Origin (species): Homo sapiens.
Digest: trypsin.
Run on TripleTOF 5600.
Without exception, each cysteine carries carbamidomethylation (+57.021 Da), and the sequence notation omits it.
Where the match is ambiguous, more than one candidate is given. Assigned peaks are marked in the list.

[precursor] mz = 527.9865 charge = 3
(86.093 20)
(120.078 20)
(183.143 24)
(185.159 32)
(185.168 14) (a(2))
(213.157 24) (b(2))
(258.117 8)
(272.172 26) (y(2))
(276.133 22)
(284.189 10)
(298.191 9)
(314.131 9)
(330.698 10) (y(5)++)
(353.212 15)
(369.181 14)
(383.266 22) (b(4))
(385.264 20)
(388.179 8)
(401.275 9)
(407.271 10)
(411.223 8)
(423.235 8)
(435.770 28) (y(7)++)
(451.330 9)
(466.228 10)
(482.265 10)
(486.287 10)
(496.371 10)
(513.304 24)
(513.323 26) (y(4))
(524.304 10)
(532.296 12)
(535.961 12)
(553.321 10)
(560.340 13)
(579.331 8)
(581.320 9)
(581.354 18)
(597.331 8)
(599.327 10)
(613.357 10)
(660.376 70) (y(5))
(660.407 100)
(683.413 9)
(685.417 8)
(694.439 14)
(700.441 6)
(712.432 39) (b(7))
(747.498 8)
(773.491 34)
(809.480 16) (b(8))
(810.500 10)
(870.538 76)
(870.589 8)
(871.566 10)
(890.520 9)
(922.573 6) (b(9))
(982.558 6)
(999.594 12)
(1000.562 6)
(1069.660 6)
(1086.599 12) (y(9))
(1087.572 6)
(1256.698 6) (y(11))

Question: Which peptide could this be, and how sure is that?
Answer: VLLGLSEPIFQLPR
Conf.: 0.99
Not ruled out: none in contention

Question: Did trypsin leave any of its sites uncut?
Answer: No missed sites.

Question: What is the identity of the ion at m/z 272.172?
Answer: The m/z 272.172 peak is y(2), meaning the last 2 residues (PR), charge 1+.

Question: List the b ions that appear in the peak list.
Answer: b2, b4, b7, b8 and b9.

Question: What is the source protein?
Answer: Mitofusin-1 (MFN1, Q8IWA4), residues 544 to 557.